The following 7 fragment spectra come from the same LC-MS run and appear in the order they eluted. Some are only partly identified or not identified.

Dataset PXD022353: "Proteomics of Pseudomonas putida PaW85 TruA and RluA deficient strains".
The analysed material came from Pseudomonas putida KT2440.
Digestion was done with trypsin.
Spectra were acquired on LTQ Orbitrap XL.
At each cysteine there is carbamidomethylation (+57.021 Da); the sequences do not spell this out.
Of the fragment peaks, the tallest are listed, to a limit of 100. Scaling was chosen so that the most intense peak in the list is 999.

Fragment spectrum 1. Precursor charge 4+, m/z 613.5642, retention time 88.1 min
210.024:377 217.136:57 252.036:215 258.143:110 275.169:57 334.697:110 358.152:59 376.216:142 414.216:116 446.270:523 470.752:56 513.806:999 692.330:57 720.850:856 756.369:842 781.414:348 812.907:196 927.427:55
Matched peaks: y(2)-NH3 at 258.14; y(2) at 275.17; b(3) at 358.15; b(7)++ at 414.22; b(8)++ at 470.75; y(12)++ at 692.33; y(13)++ at 720.85; y(14)++ at 756.37; y(15)++ at 812.91
Proposed peptide: GYHKPIMLAGGMGNIREDHVQK, probability 0.90
Formula: C106H171N33O30S2
Protein: Phosphoribosylformylglycinamidine synthase (purL, Q88P16)
Residues: 404-425
Organism: Pseudomonas putida

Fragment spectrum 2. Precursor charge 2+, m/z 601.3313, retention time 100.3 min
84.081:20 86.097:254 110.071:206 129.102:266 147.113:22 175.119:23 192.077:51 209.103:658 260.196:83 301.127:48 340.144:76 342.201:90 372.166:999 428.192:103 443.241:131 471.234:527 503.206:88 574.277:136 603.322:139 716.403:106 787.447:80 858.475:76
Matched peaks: Imm-L/I at 86.10; y(1) at 175.12; y(6) at 603.32; y(7) at 716.40; y(8) at 787.45; y(9) at 858.48
Proposed peptide: ETIAAIATAQGR, probability 0.90
Formula: C50H88N16O18
Protein: tRNA modification GTPase MnmE (mnmE, P0A175)
Residues: 6-17
Organism: Pseudomonas putida

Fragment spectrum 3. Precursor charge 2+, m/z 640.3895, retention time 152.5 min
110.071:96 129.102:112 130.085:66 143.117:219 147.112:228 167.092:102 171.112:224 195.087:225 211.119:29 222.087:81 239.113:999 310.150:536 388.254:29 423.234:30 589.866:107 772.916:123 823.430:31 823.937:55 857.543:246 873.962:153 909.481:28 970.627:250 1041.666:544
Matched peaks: Imm-H at 110.07; y(1)-H2O at 129.10; y(1)-NH3 at 130.09; internal GL-CO at 143.12; y(1) at 147.11; internal GL at 171.11; a(2) at 211.12; b(2) at 239.11; b(3) at 310.15; y(4) at 388.25; b(4) at 423.23; y(12)++ at 589.87; y(9) at 857.54; y(10) at 970.63; y(11) at 1041.67
Proposed peptide: THALTAILAAGLK, probability 0.99
Formula: C58H102N16O16
Protein: Glycine dehydrogenase (decarboxylating) 1 (gcvP1, Q88P65)
Residues: 361-373
Organism: Pseudomonas putida

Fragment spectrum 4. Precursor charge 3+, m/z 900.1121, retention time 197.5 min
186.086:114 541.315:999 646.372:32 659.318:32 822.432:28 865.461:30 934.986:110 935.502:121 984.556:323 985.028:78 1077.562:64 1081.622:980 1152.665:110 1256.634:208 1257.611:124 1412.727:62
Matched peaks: b(2) at 186.09; y(10)++ at 541.32; y(6) at 646.37; y(18)++ at 935.50; y(9) at 984.56; y(19)++ at 985.03; y(10) at 1081.62; y(11) at 1152.67; y(24)++ at 1256.63
Proposed peptide: ANNGDAWVQASGKDMAPPQISAEVLK picked at isotope +1, probability 0.70; or ANNGDAWVEAGGKEM[Oxidation]APPQISAEVLK, probability 0.15

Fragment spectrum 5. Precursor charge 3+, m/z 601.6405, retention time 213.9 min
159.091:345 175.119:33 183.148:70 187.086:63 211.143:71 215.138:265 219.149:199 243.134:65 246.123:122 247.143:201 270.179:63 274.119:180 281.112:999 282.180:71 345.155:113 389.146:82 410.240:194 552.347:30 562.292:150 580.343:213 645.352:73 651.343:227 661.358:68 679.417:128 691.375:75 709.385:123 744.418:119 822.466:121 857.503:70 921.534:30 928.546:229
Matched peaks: Imm-W at 159.09; y(1) at 175.12; b(3) at 389.15; y(5) at 562.29; y(12)++ at 651.34; y(6) at 661.36
Proposed peptide: SDWLPPGFELVNSSVR, probability 0.90
Formula: C82H123N21O25
Protein: Sigma factor AlgU regulatory protein MucB (mucB, Q88MY9)
Residues: 220-235
Organism: Pseudomonas putida
Further peaks fit a co-eluting peptide: SWALVEVLER (2+), giving b(2) at 274.12; b(3) at 345.16; y(5) at 645.35; y(6) at 744.42; y(7) at 857.50; y(8) at 928.55

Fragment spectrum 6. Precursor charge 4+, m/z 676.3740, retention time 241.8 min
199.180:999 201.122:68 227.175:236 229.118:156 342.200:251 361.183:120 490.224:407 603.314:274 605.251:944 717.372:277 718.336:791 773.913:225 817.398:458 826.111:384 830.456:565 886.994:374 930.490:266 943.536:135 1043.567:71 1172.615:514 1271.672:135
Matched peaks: a(2) at 199.18; internal LD-CO at 201.12; b(2) at 227.18; internal LD at 229.12; b(3) at 342.20; y(3) at 361.18; y(4) at 490.22; y(5) at 605.25; y(6) at 718.34; y(7) at 817.40; y(23)+++ at 826.11; b(16)++ at 830.46; b(17)++ at 886.99; y(8) at 930.49; b(18)++ at 943.54; y(9) at 1043.57; y(10) at 1172.62; y(11) at 1271.67
Proposed peptide: LLDLAGQGKVDLAHVEILVLDEADR, probability 0.90
Formula: C119H200N32O39
Protein: ATP-dependent RNA helicase RhlE (rhlE, Q88D48)
Residues: 140-164
Organism: Pseudomonas putida

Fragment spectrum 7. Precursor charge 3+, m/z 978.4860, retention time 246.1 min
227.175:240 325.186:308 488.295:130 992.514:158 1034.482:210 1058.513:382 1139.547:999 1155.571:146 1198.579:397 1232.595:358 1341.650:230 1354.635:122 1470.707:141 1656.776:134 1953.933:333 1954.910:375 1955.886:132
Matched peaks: b(2) at 227.18; internal PIN at 325.19; y(4) at 488.30; y(8) at 992.51; y(16)++ at 1034.48; y(18)++ at 1139.55; y(9) at 1155.57; y(20)++ at 1232.60; y(10) at 1341.65; y(11) at 1470.71; y(12) at 1656.78; y(15) at 1953.93
Proposed peptide: LLGSVGEPINPEAWEWYFEEVGQKR, probability 0.90
Formula: C136H197N33O40
Protein: Acetyl-coenzyme A synthetase 2 (acsA2, Q88DW6)
Residues: 378-402
Organism: Pseudomonas putida